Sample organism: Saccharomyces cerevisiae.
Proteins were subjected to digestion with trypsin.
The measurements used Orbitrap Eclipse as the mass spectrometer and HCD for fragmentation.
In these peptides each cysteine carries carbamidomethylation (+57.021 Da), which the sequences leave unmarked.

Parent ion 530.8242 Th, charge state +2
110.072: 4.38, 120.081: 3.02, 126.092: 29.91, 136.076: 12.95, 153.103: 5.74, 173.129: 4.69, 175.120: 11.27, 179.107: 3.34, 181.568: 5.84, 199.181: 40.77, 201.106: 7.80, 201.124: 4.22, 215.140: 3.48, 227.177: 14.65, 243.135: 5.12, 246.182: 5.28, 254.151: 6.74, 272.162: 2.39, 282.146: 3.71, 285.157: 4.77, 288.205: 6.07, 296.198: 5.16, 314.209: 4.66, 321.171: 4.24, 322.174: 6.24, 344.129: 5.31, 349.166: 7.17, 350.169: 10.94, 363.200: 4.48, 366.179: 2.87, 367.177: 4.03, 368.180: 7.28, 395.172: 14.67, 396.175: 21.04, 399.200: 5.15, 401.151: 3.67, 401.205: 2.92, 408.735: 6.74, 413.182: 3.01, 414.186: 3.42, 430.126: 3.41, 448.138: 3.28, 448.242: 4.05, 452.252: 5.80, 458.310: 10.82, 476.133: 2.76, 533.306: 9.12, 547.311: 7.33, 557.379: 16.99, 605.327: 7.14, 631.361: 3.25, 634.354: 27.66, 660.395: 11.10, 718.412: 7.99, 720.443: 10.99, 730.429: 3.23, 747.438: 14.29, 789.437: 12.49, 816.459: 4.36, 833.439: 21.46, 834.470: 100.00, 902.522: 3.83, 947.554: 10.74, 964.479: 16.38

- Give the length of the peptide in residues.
  It contains 9 residues.

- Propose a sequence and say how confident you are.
  LLSLTK[Acetyl]TSR
Assignment confidence: 99%

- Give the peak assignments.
  126.092 [immonium K(ac)-NH3] | 173.129 [LS-CO internal] | 175.120 [y1] | 199.181 [a2] | 201.124 [LS internal] | 215.140 [LT internal] | 227.177 [b2] | 254.151 [TK[Acetyl]-H2O internal] | 272.162 [TK[Acetyl] internal] | 296.198 [b3-H2O] | 314.209 [b3] | 363.200 [y3] | 408.735 [y7-H2O++] | 533.306 [y4] | 634.354 [y5] | 747.438 [y6] | 816.459 [y7-H2O] | 834.470 [y7] | 947.554 [y8]

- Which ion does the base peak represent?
  The m/z 834.470 peak is y7, meaning the last 7 residues (SLTKTSR), charge 1+.